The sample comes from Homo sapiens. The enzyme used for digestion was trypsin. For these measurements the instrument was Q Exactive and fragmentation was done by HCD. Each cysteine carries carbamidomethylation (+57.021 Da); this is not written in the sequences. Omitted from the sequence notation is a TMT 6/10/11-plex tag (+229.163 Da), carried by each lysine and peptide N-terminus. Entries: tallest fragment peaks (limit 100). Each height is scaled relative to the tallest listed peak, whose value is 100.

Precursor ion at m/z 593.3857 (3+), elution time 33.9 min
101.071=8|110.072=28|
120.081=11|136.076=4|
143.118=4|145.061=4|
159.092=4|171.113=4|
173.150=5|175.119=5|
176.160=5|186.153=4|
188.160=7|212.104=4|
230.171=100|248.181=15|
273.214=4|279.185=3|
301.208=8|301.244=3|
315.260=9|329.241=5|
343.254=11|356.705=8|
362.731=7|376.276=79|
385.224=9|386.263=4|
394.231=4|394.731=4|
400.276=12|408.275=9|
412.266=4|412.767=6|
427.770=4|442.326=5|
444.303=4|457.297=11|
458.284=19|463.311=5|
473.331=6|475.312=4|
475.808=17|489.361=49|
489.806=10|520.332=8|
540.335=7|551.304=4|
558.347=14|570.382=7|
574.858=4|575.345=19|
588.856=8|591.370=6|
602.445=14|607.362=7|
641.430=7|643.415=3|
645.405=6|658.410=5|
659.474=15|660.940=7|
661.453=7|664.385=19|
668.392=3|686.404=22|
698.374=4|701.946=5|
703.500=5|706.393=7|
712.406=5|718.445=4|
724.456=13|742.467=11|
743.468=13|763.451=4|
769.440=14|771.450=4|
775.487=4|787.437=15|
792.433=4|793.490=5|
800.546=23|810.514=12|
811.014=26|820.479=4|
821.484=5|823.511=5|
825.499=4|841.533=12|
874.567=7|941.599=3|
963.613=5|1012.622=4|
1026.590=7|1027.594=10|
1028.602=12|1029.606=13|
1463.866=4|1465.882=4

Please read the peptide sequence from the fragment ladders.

A neutral mass of 1777.135 Da follows from the precursor at m/z 593.3857 with charge 3+.

Reading from the C-terminal end, the y series starts at water plus a proton (19.018):
y1 376.276: +357.258 = K(+229.16)
y2 489.361: +113.085 = L/I
y3 602.445: +113.084 = L/I
y4 703.500: +101.055 = T
y5 800.546: +97.046 = P
y6 963.613: +163.067 = Y
MH+ exceeds the last y ion by 814.53, corresponding to a stretch of undetermined residues

Reading the b ions from the N-terminus, with a proton (1.007) as the start:
b1 343.254: +342.247 = L/I with the terminal +229.16
b2 458.284: +115.030 = D

The complement of y 963.613 lies 357.25 from b 458.284: K(+229.16)

Peptide: LDKYPTLLK | calculated mass: 1777.132 Da. Caveat: nothing in these steps tells L from I.

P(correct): 0.99
Fragment assignments: Y immonium 136.076 | cleaved tag 230.171 | a(1) 315.260 | b(1) 343.254 | y(1) 376.276 | b(3) 2+ 408.275 | b(2) 458.284 | y(2) 489.361 | b(4) 2+ 489.806 | b(6) 2+ 588.856 | y(3) 602.445 | b(7) 2+ 645.405 | y(7) 2+ 660.940 | b(8) 2+ 701.946 | y(4) 703.500 | y(8) 2+ 718.445 | y(5) 800.546 | y(6) 963.613